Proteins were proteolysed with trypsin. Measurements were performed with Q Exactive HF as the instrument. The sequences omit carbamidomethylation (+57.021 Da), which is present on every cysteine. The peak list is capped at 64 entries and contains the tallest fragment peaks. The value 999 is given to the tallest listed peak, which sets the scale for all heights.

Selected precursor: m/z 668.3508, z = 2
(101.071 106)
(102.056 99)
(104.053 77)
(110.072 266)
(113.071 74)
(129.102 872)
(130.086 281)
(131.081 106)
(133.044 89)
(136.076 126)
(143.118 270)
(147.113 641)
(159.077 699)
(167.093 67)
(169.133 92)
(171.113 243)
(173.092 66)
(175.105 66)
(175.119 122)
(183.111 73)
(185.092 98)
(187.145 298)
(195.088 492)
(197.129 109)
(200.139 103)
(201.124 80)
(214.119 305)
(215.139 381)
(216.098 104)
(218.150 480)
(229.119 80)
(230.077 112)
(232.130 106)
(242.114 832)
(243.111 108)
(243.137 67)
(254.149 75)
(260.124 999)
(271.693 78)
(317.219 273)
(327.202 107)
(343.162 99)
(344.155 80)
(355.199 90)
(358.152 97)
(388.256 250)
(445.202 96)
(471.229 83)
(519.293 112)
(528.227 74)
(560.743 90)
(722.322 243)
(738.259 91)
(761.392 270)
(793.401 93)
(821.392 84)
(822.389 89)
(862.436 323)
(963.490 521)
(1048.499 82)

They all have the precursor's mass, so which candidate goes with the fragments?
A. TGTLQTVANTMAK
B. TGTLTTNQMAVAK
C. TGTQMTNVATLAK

Answer: B
The matched b and y ions number 5 for A, 10 for B and 4 for C.

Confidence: 0.99
Matched peaks:
- 260.124: b3
- 129.102: y1-H2O
- 242.114: b3-H2O
- 159.077: b2
- 147.113: y1
- 963.490: y9
- 218.150: y2
- 215.139: int(TL)
- 862.436: y8
- 187.145: int(TL-CO)
- 130.086: y1-NH3
- 317.219: y3
- 761.392: y7
- 143.118: int(AV-CO)
- 388.256: y4
- 171.113: int(AV)
- 519.293: y5
- 197.129: int(TL-H2O)
- 131.081: a2
- 101.071: Imm-Q
- 232.130: a3
- 216.098: int(TN)
- 200.139: y2-H2O
- 445.202: int(TTNQ)
- 355.199: b4-H2O
- 201.124: y2-NH3
- 344.155: int(TNQ)
- 104.053: Imm-M